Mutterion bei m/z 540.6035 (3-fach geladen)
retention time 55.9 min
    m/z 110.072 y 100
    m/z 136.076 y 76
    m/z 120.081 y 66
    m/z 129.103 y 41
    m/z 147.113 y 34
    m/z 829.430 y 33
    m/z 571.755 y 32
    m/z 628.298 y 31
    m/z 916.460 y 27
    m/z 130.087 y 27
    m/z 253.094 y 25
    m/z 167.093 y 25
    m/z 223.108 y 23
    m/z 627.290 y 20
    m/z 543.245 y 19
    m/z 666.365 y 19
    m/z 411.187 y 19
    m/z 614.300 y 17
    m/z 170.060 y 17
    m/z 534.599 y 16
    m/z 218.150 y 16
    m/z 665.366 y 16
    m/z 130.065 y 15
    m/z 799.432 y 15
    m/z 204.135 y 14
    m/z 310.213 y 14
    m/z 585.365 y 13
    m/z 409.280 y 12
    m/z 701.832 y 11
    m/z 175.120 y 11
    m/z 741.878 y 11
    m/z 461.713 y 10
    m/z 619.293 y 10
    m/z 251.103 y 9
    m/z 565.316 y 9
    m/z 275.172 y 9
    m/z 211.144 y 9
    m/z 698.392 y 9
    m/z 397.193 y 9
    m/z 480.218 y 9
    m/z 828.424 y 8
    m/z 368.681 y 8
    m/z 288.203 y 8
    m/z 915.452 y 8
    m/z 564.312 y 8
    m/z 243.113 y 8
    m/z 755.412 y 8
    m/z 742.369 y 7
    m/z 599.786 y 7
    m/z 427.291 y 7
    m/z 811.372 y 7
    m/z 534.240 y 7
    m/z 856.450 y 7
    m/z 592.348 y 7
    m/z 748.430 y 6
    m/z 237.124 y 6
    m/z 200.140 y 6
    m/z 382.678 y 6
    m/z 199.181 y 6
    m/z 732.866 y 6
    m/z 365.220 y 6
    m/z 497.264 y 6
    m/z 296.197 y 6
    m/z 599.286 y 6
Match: HDLNFH(cam)TYGLFAK
Confidence: likely, 75%
Measured neutral mass: 1618.789 Da
Marked peaks: y1 = 147.113; y2 = 218.150; y3 = 365.220; y6 = 698.392; y7 = 799.432; y8++ = 497.264; y12++ = 741.878; b2 = 253.094; b4 = 480.218; b5 = 627.290; b6++ = 411.187; b7++ = 461.713; b8++ = 543.245; b9++ = 571.755; b10++ = 628.298; b11++ = 701.832; y1-H2O = 129.103; y1-NH3 = 130.087; y2-H2O = 200.140; y12-H2O++ = 732.866; b8-H2O++ = 534.240; b10-H2O++ = 619.293; p-H2O+++ = 534.599; H immonium = 110.072; F immonium = 120.081; Y immonium = 136.076

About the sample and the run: The sample analysed here came from Danio rerio. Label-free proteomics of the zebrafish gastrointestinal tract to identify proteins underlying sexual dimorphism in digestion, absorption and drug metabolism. Sample details: material: gastrointestinal tract. The peptides come from proteins digested with trypsin. Instrument and fragmentation method: Q Exactive HF, HCD.